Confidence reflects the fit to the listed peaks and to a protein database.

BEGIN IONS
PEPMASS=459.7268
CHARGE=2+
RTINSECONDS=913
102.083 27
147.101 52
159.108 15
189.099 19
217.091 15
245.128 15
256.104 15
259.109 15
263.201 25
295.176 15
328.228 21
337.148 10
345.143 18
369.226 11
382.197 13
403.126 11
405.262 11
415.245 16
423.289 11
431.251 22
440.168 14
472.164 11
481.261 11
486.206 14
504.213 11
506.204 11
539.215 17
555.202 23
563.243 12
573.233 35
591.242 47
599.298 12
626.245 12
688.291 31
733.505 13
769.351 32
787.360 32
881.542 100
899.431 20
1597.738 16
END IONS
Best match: AESDTSPVL 99%
Precursor error: +5.3 ppm | Matched intensity: 28% | Backbone bonds with an ion: 4 of 8 | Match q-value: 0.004 | Protein's organism: Homo sapiens | Neutral mass: 917.439 Da | Residues the ladder does not order: A1-T5
Assigned peaks:
| m/z | ion |
|---|---|
| 328.23 | y3 |
| 486.21 | b5-H2O |
| 504.21 | b5 |
| 563.24 | a6 |
| 573.23 | b6-H2O |
| 591.24 | b6 |
| 688.29 | b7 |
| 769.35 | b8-H2O |
| 787.36 | b8 |

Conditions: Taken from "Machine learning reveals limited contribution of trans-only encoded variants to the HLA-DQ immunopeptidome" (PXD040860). The sample derives from Homo sapiens. The sample: run type: fraction series; strain: IHW09075; material: HLA-homozygous B lymphoblastoid cells; medium: RPMI with 15% fetal bovine serum and sodium pyruvate; extract: HLA-DQ-bound peptides (SPVL3 antibody affinity eluate); fraction: RP-HPLC fraction 17. Digestion: none; peptides measured without protease treatment. The mass spectrometer was TripleTOF 5600.